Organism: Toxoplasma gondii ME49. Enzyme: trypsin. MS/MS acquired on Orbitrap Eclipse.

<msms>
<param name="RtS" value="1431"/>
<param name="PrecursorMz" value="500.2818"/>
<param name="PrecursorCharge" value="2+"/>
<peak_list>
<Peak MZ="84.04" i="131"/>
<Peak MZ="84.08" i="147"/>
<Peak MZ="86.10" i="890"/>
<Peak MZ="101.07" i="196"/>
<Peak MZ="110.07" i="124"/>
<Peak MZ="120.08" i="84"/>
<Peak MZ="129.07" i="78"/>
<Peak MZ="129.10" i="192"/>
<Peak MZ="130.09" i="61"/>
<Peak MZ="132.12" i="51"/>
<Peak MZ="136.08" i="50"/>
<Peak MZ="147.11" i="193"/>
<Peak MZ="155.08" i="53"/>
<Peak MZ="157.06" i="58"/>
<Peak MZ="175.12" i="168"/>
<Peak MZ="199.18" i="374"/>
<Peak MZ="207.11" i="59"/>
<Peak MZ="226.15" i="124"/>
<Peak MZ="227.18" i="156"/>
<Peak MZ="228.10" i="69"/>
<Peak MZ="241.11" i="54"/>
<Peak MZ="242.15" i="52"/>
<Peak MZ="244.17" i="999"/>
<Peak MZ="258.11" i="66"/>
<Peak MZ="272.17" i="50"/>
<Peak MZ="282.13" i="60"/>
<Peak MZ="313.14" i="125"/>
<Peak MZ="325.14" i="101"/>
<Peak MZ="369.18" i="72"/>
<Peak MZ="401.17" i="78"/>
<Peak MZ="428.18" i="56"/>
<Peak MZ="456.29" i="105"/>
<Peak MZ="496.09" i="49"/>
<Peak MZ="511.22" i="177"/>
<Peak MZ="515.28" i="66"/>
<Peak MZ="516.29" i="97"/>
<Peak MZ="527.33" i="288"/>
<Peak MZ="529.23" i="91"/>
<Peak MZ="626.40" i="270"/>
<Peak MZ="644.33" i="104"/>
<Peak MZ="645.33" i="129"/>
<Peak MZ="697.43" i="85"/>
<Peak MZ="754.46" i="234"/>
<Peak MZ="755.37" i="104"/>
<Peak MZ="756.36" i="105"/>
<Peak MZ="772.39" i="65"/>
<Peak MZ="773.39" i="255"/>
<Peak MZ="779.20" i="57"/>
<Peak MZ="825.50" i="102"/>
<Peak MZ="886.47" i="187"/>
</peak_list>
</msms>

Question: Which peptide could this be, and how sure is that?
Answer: SSAGAVAPLAR, probability 99%

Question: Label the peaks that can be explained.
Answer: imm. L/I (86.10); y_5 (527.33); y_6 (626.40); y_8 (754.46); y_1 (175.12); y_4 (456.29); y_9 (825.50); y_7 (697.43); b_3-H2O (228.10); b_2-H2O (157.06); int. AVA (242.15)

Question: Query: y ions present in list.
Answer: y1, y4, y5, y6, y7, y8 and y9.

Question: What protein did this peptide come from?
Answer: Uncharacterized protein (TGME49_216580, A0A125YUQ2), residues 404 to 414.